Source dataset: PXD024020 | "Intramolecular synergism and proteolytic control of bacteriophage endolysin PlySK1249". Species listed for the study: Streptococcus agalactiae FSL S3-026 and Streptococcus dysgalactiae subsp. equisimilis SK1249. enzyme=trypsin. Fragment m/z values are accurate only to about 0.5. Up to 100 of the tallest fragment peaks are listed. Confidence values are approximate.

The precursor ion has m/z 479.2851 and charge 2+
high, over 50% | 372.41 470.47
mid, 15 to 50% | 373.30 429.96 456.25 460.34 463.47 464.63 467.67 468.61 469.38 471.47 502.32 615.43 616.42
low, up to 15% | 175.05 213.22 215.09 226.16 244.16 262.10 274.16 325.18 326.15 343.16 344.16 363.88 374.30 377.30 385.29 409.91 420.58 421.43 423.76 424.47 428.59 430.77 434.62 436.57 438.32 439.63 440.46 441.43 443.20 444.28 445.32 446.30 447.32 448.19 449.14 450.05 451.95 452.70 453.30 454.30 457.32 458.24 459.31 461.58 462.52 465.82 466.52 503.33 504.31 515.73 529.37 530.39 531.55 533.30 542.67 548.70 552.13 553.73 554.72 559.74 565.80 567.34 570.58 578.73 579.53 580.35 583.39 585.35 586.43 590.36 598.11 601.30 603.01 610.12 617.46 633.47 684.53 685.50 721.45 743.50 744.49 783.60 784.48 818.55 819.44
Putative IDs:
1) VDKIEVVR - 90%
PTMs: none
Molecular formula: C42H76N12O13
Share of listed intensity explained: 53%
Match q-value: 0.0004
Measured neutral mass: 956.556 Da
Interpreted peaks:
y1	175.05
y2	274.16
b3-H2O	325.18
b3	343.16
y6++	372.41
y3	373.30
y3 iso1	374.30
y7++	429.96
b4-H2O	438.32
b4	456.25
b4 iso1	457.32
parent-H2O++	470.47
y4	502.32
y4 iso1	503.33
b5	585.35
b5 iso1	586.43
y5	615.43
y5 iso1	616.42
b6	684.53
b6 iso1	685.50
y6	743.50
y6 iso1	744.49
b7	783.60
b7 iso1	784.48